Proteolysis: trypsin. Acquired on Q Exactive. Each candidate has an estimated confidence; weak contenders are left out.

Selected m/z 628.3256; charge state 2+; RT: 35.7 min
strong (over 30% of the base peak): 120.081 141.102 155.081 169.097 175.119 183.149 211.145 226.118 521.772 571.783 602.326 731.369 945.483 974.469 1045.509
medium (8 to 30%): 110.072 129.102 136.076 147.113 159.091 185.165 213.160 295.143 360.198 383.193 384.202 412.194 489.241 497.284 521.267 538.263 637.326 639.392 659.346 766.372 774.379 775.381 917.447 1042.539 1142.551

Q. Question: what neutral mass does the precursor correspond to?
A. A neutral mass of 1254.637 Da follows from (m/z − 1.00728) × 2.

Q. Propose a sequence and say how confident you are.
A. LPAGWEIENAR
Probability correct: 0.99

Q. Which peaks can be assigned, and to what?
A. 141.102 (internal-PA-CO), 159.091 (immonium W), 169.097 (internal-PA), 175.119 (y1), 183.149 (a2), 211.145 (b2), 226.118 (internal-PAG), 360.198 (y3), 489.241 (y4), 571.783 (y10++), 602.326 (y5), 731.369 (y6), 917.447 (y7), 974.469 (y8), 1045.509 (y9), 1142.551 (y10)

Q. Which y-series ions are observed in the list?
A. y1, y3, y4, y5, y6, y7, y8, y9 and y10.

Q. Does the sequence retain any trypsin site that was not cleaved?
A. None were missed.

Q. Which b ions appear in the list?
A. b2.

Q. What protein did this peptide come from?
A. Alpha-2-macroglobulin (MXAN_2417, Q1D9N6), residues 1814 to 1824.